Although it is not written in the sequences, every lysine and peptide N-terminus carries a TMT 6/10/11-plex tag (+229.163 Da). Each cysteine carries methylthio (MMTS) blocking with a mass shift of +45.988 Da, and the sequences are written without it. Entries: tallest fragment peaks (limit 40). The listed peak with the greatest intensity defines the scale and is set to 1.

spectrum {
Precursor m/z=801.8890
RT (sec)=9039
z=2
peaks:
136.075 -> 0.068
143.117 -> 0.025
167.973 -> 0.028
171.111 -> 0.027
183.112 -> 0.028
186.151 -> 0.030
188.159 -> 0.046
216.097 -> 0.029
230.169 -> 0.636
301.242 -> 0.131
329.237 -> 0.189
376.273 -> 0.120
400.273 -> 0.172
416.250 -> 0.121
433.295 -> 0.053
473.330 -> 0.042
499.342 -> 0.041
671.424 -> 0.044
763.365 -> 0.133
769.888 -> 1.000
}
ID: VAVCDMM(+15.99)EGK
Confidence: 0.50
Next best: VAVCDM(+15.99)MEGK, probability 0.50
Assigned peaks (best match): tag ion = 230.169, a1 = 301.242, b1 = 329.237, y1 = 376.273, b2 = 400.273, y2 = 433.295, b3 = 499.342, b5 = 763.365, prec-CH4SO^2 = 769.888

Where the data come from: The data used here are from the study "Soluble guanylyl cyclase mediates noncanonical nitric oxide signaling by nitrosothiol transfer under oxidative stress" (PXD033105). Species in the dataset: Mus musculus and Rattus norvegicus. The peptides result from digestion with trypsin. The mass spectrometer used for acquisition was Q Exactive HF.